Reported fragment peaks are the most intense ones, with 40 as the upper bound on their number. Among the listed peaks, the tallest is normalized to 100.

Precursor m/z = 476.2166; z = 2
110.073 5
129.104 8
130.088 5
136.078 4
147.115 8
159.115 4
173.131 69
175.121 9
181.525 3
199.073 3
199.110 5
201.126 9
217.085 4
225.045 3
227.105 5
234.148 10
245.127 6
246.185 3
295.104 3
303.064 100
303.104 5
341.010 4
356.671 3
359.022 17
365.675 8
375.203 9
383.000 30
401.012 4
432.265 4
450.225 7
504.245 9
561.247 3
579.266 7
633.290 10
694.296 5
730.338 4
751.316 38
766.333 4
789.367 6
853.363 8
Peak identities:
- 129.104: y1-H2O
- 130.088: y1-NH3
- 147.115: y1
- 173.131: a2
- 201.126: b2
- 234.148: y2
- 450.225: y4
- 579.266: y5
- 694.296: y6
- 751.316: y7
ID: SLGDESESK - near certain
PTMs: none
Share of listed intensity explained: 37%
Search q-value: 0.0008
Precursor neutral mass: 950.419 Da
Order not fixed by the main ion series: S1-L2, S6-E7

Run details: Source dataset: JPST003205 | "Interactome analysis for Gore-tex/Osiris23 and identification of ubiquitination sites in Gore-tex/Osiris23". Organism of origin: Drosophila melanogaster. Sample conditions: strain: Schneider 2 (S2) cells; material: cultured cells; medium: Sf-900II serum-free medium. Digestion of the proteins employed trypsin.